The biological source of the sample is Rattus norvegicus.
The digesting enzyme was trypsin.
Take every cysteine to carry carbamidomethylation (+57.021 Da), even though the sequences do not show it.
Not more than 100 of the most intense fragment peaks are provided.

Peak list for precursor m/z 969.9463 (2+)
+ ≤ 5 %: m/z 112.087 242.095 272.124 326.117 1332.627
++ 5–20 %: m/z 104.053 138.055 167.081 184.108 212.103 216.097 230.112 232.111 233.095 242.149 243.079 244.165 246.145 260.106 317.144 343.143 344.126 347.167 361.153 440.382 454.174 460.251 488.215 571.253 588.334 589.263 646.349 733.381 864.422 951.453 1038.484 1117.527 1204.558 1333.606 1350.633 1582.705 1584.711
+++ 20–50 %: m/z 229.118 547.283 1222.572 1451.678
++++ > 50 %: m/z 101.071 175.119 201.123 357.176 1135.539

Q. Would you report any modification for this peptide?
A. No.

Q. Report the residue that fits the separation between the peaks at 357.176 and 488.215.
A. The difference is 131.039, which corresponds to methionine (M), residue mass 131.040.

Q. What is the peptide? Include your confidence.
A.
- DIQMTQSPSSMSVSLGDR	99%

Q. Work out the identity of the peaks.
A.
| m/z | ion |
|---|---|
| 175.119 | y1 |
| 347.167 | y3 |
| 460.251 | y4 |
| 547.283 | y5 |
| 646.349 | y6 |
| 733.381 | y7 |
| 864.422 | y8 |
| 951.453 | y9 |
| 1038.484 | y10 |
| 1135.539 | y11 |
| 1222.572 | y12 |
| 1350.633 | y13 |
| 1451.678 | y14 |
| 1582.705 | y15 |
| 229.118 | b2 |
| 357.176 | b3 |
| 488.215 | b4 |
| 589.263 | b5 |
| 1117.527 | y11-H2O |
| 1204.558 | y12-H2O |
| 1332.627 | y13-H2O |
| 1333.606 | y13-NH3 |
| 571.253 | b5-H2O |
| 201.123 | a2 |
| 212.103 | int(TQ-H2O) |
| 216.097 | int(QS) |
| 230.112 | int(TQ) |
| 232.111 | int(QM-CO) |
| 233.095 | int(MT) |
| 242.149 | int(IQ) |
| 260.106 | int(QM) |
| 272.124 | int(SPS) |
| 317.144 | int(TQS) |
| 343.143 | int(QMT-H2O) |
| 361.153 | int(QMT) |
| 101.071 | imm(Q) |
| 104.053 | imm(M) |
| 112.087 | imm(R-NH3) |